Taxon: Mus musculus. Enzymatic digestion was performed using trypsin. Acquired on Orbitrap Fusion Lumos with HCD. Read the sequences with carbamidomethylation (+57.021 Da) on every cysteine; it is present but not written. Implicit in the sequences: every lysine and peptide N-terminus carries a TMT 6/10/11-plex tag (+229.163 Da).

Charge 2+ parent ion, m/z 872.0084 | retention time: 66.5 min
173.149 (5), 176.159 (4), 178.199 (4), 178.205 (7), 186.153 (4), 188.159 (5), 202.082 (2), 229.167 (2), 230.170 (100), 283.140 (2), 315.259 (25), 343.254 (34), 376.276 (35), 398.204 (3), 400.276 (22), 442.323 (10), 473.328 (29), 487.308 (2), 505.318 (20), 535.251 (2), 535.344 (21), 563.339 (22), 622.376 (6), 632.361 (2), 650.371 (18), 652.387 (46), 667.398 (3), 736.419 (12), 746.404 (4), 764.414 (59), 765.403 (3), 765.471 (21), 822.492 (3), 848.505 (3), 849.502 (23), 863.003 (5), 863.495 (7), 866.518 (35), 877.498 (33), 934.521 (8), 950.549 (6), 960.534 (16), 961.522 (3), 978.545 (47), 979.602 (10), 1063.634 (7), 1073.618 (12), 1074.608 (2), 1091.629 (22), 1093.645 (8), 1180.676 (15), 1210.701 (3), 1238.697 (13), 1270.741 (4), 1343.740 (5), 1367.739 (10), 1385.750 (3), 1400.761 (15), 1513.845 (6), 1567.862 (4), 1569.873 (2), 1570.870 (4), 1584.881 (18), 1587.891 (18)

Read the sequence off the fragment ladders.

Precursor m/z 872.0084 at 2+ works out to 1742.002 Da neutral mass.

The y series is read from the C-terminus and starts from water plus a proton (19.018):
y1 376.276: +357.258 = K(+229.16)
y2 505.318: +129.042 = E
y3 652.387: +147.069 = F
y4 765.471: +113.084 = L/I
y5 866.518: +101.047 = T
y6 979.602: +113.084 = L/I
y7 1093.645: +114.043 = N
y8 1180.676: +87.031 = S
y9 1343.740: +163.064 = Y
y10 1400.761: +57.021 = G
Beyond the last y ion, up to the whole peptide (MH+): 342.25 = L/I with the terminal +229.16

Reading the b ions from the N-terminus, with a proton (1.007) as the start:
b1 343.254: +342.247 = L/I with the terminal +229.16
b2 400.276: +57.022 = G
b3 563.339: +163.063 = Y
b4 650.371: +87.032 = S
b5 764.414: +114.043 = N
b6 877.498: +113.084 = L/I
b7 978.545: +101.047 = T
b8 1091.629: +113.084 = L/I
b9 1238.697: +147.068 = F
b10 1367.739: +129.042 = E
From the last b ion to the whole peptide (MH+ - H2O): 357.26 = K(+229.16)

The spectrum is assigned to LGYSNITIFEK, calculated mass 1742.002 Da. The mass differences alone cannot distinguish L from I.

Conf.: 99%
Ion assignments: 376.276 y1; 505.318 y2; 652.387 y3; 765.471 y4; 866.518 y5; 979.602 y6; 1093.645 y7; 1180.676 y8; 1343.740 y9; 1400.761 y10; 343.254 b1; 400.276 b2; 563.339 b3; 650.371 b4; 764.414 b5; 877.498 b6; 978.545 b7; 1091.629 b8; 1238.697 b9; 1367.739 b10; 487.308 y2-H2O; 848.505 y5-H2O; 632.361 b4-H2O; 746.404 b5-H2O; 960.534 b7-H2O; 961.522 b7-NH3; 1073.618 b8-H2O; 1074.608 b8-NH3; 315.259 a1; 535.344 a3; 622.376 a4; 736.419 a5; 849.502 a6; 950.549 a7; 1063.634 a8; 1210.701 a9; 863.003 p-H2O^2+; 863.495 p-NH3^2+; 202.082 int(SN); 230.170 whole tag